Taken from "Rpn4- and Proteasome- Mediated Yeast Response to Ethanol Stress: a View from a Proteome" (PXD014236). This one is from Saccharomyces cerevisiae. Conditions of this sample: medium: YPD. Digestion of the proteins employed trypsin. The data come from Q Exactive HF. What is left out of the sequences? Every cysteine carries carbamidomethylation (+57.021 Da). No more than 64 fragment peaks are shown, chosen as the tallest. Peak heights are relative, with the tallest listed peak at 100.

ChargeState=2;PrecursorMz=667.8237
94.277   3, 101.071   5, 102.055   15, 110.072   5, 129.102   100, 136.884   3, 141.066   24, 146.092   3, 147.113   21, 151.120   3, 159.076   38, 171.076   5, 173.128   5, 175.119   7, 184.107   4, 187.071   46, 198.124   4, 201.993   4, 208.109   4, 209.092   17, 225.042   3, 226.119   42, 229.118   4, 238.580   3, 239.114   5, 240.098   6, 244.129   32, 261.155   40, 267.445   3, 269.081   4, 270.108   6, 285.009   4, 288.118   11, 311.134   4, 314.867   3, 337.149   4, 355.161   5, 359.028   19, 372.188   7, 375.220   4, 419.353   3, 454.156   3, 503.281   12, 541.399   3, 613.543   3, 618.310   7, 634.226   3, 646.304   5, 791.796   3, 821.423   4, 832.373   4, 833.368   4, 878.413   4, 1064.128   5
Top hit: GETSDKVDIENK
How sure: 0.99
Other candidates: -
PTMs: none
Formula: C54H91N15O24
Calculated monoisotopic mass: 1333.6361 Da
Precursor mass error: -2.5 ppm
Organism: Saccharomyces cerevisiae
Measured neutral mass: 1333.633 Da
What each peak is: imm. E 102.055, y1-H2O 129.102, y1 147.113, a2 159.076, b2 187.071, y2-NH3 244.129, y2 261.155, b3-H2O 270.108, b3 288.118, y3-H2O 372.188, y4 503.281, y5 618.310, b8 832.373